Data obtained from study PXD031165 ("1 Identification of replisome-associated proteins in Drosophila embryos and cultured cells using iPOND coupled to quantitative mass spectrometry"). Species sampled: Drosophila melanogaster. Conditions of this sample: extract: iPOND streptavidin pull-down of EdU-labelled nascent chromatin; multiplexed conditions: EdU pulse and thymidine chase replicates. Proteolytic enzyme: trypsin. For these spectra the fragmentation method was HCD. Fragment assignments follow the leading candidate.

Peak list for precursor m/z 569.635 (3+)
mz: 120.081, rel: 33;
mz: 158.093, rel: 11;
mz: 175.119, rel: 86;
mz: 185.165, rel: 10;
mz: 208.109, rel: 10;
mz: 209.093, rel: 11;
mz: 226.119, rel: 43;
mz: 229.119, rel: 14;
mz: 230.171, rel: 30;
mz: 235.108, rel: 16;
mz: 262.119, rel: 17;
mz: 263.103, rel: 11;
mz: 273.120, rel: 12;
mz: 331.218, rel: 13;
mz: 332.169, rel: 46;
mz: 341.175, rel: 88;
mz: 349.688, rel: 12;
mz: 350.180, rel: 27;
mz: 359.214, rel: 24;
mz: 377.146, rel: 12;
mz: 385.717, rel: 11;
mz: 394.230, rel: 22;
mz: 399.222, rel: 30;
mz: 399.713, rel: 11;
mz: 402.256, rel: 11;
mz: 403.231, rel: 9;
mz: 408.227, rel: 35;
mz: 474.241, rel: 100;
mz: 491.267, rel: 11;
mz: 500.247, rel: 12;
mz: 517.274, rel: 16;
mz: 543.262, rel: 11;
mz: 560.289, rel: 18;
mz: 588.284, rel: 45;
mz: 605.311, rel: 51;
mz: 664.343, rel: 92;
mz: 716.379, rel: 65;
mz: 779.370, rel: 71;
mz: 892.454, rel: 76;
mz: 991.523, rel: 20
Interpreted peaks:
* 175.119 = y1
* 403.231 = y3
* 517.274 = y4
* 664.343 = y5
* 779.370 = y6
* 892.454 = y7
* 991.523 = y8
* 716.379 = b4
* 408.227 = b5²⁺
* 158.093 = y1-NH3
* 273.120 = y2-NH3
* 500.247 = y4-NH3
* 349.688 = b4-H2O²⁺
* 350.180 = b4-NH3²⁺
* 399.222 = b5-H2O²⁺
* 399.713 = b5-NH3²⁺
* 229.119 = int(ID)
* 235.108 = int(DF-CO)
* 262.119 = int(FN)
* 263.103 = int(DF)
* 377.146 = int(DFN)
* 120.081 = imm F
* 230.171 = intact tag
Match: EDNK(tmt)VIDFNLDR [0.99]
Modified residues: a TMT 6/10/11-plex tag on K4
Elemental formula: C71[13C]4H120N19[15N]O25
Matched intensity: 58%
Cleavages seen: 7 of 11
Taxon: Drosophila melanogaster
Neutral mass: 1705.883 Da
Order not fixed by the main ion series: E1-K4, L10-D11